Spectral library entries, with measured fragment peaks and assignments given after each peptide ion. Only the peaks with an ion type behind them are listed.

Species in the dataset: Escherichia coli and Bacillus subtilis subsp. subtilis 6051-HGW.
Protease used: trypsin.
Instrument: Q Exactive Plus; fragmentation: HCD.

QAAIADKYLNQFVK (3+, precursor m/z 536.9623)
(120.0810,15%) imm. F
(129.1021,37%) y1-H2O
(130.0856,11%) y1-NH3
(136.0755,15%) imm. Y
(147.1128,14%) y1
(172.1070,3%) a2
(182.0918,7%) b2-H2O
(183.0762,100%) b2-NH3
(200.1026,4%) b2
(246.1806,7%) y2
(253.1282,4%) b3-H2O
(366.2136,10%) b4-H2O
(422.2171,3%) b8-H2O²⁺
(478.2312,3%) internal ADKY
(530.9633,8%) p-H2O³⁺
(552.2781,10%) b6-H2O
(577.8110,3%) y9²⁺
(613.3334,20%) y10²⁺
(635.3486,11%) y5
(669.8753,3%) y11²⁺
(680.3701,3%) b7-H2O
(748.4318,17%) y6
(911.5024,17%) y7
Estimated probability: 0.99

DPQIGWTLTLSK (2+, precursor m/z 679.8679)
(101.0714,64%) imm. Q
(129.1025,6%) y1-H2O
(147.1127,6%) y1
(185.0923,19%) a2
(195.0758,4%) b2-H2O
(197.1283,7%) internal TL-H2O
(201.1235,4%) internal LS
(213.0867,7%) b2
(215.1389,5%) internal TL
(226.1184,17%) internal PQ
(234.1441,14%) y2
(323.1349,6%) b3-H2O
(339.2004,5%) internal PQI
(341.1451,46%) b3
(347.2292,7%) y3
(448.2786,13%) y4
(454.2288,15%) b4
(561.3553,13%) y5
(662.4073,22%) y6
(848.4789,16%) y7
(905.5081,100%) y8
(1018.5956,35%) y9
(1146.6560,5%) y10
Estimated probability: 0.99